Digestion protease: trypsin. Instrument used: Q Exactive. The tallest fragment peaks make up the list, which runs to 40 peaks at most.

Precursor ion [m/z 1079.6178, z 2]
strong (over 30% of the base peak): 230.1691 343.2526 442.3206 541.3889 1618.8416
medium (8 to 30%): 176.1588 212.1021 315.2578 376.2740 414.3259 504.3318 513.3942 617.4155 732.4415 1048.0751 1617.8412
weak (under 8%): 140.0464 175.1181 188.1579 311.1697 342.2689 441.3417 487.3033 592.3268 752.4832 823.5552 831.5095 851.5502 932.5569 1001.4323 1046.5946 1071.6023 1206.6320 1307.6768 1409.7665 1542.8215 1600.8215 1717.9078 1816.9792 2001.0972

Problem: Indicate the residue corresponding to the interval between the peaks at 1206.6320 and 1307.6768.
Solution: A difference of 101.0448 is observed; it matches threonine (T), residue mass 101.0477.

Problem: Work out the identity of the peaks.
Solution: PN internal 212.1021 | tag ion 230.1691 | VPN internal 311.1697 | a(1) 315.2578 | b(1) 343.2526 | y(1) 376.2740 | a(2) 414.3259 | b(2) 442.3206 | y(2)-NH3 487.3033 | y(2) 504.3318 | a(3) 513.3942 | b(3) 541.3889 | y(3) 617.4155 | y(4) 732.4415 | b(5) 752.4832 | a(6) 823.5552 | y(5) 831.5095 | b(6) 851.5502 | y(6) 932.5569 | y(7) 1046.5946 | y(8) 1206.6320 | y(9) 1307.6768 | b(11)-NH3 1409.7665 | y(12)-NH3 1600.8215 | y(12) 1617.8412

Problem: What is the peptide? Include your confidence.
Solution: {"(+229.16)-IVVPNVTC(+57.02)NTVDIQK(+229.16)": 0.99}

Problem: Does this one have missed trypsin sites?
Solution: None were missed.

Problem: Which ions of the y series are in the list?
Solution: y1, y2, y3, y4, y5, y6, y7, y8, y9 and y12.

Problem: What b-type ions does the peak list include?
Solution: b1, b2, b3, b5 and b6.